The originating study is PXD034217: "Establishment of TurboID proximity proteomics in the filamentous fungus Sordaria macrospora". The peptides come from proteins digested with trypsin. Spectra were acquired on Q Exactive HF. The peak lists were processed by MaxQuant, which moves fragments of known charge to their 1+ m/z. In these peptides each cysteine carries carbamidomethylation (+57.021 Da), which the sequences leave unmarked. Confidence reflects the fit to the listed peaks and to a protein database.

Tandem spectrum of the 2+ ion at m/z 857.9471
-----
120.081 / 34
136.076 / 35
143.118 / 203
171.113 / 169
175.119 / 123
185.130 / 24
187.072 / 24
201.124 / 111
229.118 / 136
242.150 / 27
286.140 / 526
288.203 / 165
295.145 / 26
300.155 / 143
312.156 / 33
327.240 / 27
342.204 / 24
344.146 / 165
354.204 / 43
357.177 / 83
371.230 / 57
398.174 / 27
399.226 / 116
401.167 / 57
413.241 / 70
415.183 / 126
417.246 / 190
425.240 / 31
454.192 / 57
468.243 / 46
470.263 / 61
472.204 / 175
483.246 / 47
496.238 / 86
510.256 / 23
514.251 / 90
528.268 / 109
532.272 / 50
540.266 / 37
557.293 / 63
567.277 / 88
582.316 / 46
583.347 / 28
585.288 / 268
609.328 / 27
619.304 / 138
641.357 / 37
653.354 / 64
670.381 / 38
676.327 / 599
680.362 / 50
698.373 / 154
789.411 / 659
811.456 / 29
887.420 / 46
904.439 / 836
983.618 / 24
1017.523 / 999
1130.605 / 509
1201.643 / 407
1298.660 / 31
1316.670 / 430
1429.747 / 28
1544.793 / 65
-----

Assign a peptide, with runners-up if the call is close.
- GIDLDALLDLGSDELR (99%)

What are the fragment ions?
143.12 a2, 171.11 b2, 175.12 y1, 185.13 int(AL), 187.07 int(DA), 201.12 int(ID-CO), 229.12 int(ID), 286.14 b3, 288.20 y2, 300.16 int(LDA), 342.20 int(IDL), 344.15 int(DLD), 371.23 a4, 399.23 b4, 413.24 int(LDAL), 415.18 int(DLDA), 417.25 y3, 496.24 b5-H2O, 514.25 b5, 532.27 y4, 557.29 y10-NH3^2, 567.28 b6-H2O, 585.29 b6, 619.30 y5, 670.38 a7, 676.33 y6, 680.36 b7-H2O, 698.37 b7, 789.41 y7, 811.46 b8, 887.42 y8-NH3, 904.44 y8, 1017.52 y9, 1130.61 y10, 1201.64 y11, 1298.66 b13, 1316.67 y12, 1429.75 y13, 1544.79 y14

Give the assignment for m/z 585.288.
The peak at m/z 585.288 comes from b6, that is, the first 6 residues (GIDLDA), charge 1+.

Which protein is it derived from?
40S ribosomal protein S15 (SMACR_00248, A0A8S9A7A4), residues 26 to 41.

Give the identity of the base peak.
The ion at m/z 1017.523 is y9, corresponding to the last 9 residues (LDLGSDELR), charge 1+.

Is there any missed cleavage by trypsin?
No.